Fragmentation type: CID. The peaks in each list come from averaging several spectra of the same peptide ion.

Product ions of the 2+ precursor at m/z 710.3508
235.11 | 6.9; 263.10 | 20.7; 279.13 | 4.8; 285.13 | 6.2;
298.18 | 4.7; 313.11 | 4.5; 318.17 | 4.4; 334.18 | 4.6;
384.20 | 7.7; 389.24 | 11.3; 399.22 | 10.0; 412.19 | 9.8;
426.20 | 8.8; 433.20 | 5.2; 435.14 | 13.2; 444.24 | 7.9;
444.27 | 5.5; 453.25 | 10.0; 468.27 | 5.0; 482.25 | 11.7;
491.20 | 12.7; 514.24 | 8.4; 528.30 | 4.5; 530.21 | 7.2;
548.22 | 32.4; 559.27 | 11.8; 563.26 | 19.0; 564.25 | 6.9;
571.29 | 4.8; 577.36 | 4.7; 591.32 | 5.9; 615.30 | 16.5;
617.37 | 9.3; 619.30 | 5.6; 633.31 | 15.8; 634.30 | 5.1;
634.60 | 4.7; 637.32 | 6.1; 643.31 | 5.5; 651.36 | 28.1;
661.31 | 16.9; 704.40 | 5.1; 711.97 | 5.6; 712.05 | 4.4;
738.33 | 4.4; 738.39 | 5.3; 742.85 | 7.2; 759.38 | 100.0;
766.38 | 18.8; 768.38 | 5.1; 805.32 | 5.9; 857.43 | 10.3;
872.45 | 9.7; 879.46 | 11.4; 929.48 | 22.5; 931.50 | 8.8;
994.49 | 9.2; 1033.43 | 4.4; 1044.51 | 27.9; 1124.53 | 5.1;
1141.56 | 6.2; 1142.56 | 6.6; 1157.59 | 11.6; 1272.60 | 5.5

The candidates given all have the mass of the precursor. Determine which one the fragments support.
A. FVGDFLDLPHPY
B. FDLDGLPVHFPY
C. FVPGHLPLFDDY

Selected: B, FDLDGLPVHFPY. Matching the b and y ions to the spectrum gives 4 for A, 17 for B and 2 for C.

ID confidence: 0.99
Interpreted peaks: 279.13 -> y2, 426.20 -> y3, 563.26 -> y4, 759.38 -> y6, 872.45 -> y7, 929.48 -> y8, 1044.51 -> y9, 1157.59 -> y10, 1272.60 -> y11, 263.10 -> b2, 491.20 -> b4, 548.22 -> b5, 661.31 -> b6, 857.43 -> b8, 994.49 -> b9, 1141.56 -> b10, 571.29 -> b10++, 530.21 -> b5-H2O, 643.31 -> b6-H2O, 235.11 -> a2, 633.31 -> a6, 285.13 -> int(HF), 384.20 -> int(VHF), 399.22 -> int(LDGL), 1142.56 -> b10 M+1